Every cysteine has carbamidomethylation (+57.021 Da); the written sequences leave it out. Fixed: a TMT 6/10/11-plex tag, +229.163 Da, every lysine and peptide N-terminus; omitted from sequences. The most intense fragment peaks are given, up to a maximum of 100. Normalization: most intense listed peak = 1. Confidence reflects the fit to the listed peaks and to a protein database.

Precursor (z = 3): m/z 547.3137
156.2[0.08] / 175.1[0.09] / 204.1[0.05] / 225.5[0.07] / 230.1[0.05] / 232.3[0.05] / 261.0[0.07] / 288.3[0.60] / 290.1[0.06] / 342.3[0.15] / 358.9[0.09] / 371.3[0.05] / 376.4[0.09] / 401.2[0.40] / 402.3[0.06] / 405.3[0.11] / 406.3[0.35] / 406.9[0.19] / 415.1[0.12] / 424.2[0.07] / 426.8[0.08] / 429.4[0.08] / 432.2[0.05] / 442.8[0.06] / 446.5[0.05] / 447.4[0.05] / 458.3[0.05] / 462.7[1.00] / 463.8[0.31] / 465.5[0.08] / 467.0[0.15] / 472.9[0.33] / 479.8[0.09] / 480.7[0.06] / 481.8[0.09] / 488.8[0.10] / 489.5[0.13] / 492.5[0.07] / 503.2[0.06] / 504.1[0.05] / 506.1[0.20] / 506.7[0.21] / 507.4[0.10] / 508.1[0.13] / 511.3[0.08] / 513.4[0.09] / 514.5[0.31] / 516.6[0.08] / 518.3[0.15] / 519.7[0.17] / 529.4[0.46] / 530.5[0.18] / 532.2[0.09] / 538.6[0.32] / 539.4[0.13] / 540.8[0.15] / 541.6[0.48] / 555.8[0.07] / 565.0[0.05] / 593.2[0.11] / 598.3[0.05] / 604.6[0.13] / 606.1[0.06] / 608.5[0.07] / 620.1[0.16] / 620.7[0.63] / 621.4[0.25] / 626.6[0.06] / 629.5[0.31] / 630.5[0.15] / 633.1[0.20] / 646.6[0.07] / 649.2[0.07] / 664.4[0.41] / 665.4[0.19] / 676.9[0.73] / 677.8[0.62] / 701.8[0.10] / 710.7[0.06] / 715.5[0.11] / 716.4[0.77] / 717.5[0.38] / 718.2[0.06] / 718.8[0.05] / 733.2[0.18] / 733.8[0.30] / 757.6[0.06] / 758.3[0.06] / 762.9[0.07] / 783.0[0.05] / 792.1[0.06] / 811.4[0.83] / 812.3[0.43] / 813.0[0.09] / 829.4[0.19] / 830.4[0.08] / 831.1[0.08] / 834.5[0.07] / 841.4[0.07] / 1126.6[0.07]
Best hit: EFSAFLSDLLIR, 99%
Formula: C74[13C]4H123N16[15N]O21 | Monoisotopic mass: 1638.9184 Da | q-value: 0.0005 | Source protein: MYND-type domain-containing protein (PAPYR_397, A0ABQ8UVL0) | Location: 360-371 | Organism: Paratrimastix pyriformis
Assigned peaks:
175.1  y1
288.3  y2
401.2  y3
514.5  y4
629.5  y5
716.4  y6
358.9  y6^2
829.4  y7
415.1  y7^2
488.8  y8^2
593.2  b3
664.4  b4
811.4  b5
462.7  b6^2
506.7  b7^2
1126.6  b8
620.7  b9^2
676.9  b10^2
733.8  b11^2
541.6  p-H2O^3
402.3  y3+i
630.5  y5+i
665.4  b4+i
717.5  y6+i
812.3  b5+i
830.4  y7+i

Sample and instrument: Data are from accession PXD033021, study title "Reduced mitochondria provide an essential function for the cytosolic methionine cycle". Sample species: Paratrimastix pyriformis. Sample details: material: cells; tmt channels: differential centrifugation subcellular fractions (LOPIT). Protease: trypsin. Instrument and fragmentation method: Orbitrap Fusion, CID. Fragment m/z values are accurate only to about 0.5.